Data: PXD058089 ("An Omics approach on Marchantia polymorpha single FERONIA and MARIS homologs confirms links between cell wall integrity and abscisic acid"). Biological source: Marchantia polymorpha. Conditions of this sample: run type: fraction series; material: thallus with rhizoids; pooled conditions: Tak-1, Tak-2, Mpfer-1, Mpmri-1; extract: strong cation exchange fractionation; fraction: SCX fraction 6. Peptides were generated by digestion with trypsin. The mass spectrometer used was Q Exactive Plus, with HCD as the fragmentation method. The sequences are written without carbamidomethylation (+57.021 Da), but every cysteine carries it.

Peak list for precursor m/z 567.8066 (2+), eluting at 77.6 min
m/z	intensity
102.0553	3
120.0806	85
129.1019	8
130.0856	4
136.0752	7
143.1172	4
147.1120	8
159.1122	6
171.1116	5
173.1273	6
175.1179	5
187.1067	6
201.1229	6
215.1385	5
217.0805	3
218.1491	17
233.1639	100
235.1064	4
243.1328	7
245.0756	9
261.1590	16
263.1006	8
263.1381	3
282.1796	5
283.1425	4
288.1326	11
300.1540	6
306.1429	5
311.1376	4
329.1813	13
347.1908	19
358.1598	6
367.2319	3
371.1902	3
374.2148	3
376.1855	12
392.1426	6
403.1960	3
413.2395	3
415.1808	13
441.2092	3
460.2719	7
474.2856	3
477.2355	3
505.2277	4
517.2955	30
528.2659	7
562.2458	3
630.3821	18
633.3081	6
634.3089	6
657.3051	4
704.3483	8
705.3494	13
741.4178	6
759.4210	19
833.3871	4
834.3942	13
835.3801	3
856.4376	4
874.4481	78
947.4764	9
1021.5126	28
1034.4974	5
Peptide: LFDELGIEAK (prob. 0.99)
Modified residues: none
Elemental formula: C52H83N11O17
Mass error: +1.6 ppm
Share of listed intensity explained: 78%
Cleavages seen: 9 of 9
Protein match: isopentenyl-diphosphate Delta-isomerase (AXG93_745s1210, A0A176VQY4)
Protein positions: 222-231
Taxon: Marchantia polymorpha
Observed mass: 1133.599 Da
Residues whose order the peaks leave open: none
Annotated peaks:
102.0553	3	imm(E)
120.0806	85	imm(F)
129.1019	8	y1-18
130.0856	4	y1-17
136.0752	7	none
143.1172	4	int LG-28
147.1120	8	y1
159.1122	6	none
171.1116	5	int LG
173.1273	6	none
175.1179	5	none
187.1067	6	none
201.1229	6	y2-17
215.1385	5	int EL-28
217.0805	3	int DE-28
218.1491	17	y2
233.1639	100	a2
235.1064	4	int FD-28
243.1328	7	int EL
245.0756	9	int DE
261.1590	16	b2
263.1006	8	int FD
263.1381	3	none
282.1796	5	none
283.1425	4	none
288.1326	11	none
300.1540	6	int ELG
306.1429	5	none
311.1376	4	none
329.1813	13	y3-18
347.1908	19	y3
358.1598	6	int DEL
367.2319	3	none
371.1902	3	int GIEA
374.2148	3	none
376.1855	12	b3
392.1426	6	int FDE
403.1960	3	none
413.2395	3	int ELGI
415.1808	13	int DELG
441.2092	3	none
460.2719	7	y4
474.2856	3	none
477.2355	3	a4
505.2277	4	b4
517.2955	30	y5
528.2659	7	none
562.2458	3	none
630.3821	18	y6
633.3081	6	none
634.3089	6	none
657.3051	4	none
704.3483	8	none
705.3494	13	none
741.4178	6	y7-18
759.4210	19	y7
833.3871	4	none
834.3942	13	none
835.3801	3	none
856.4376	4	y8-18
874.4481	78	y8
947.4764	9	none
1021.5126	28	y9
1034.4974	5	none
Apparently also in the isolation window: VSLEACVQAR [z=2] - 175.1179 (y1) | 187.1067 (b2) | 374.2148 (y3) | 633.3081 (y5) | 704.3483 (y6) | 833.3871 (y7)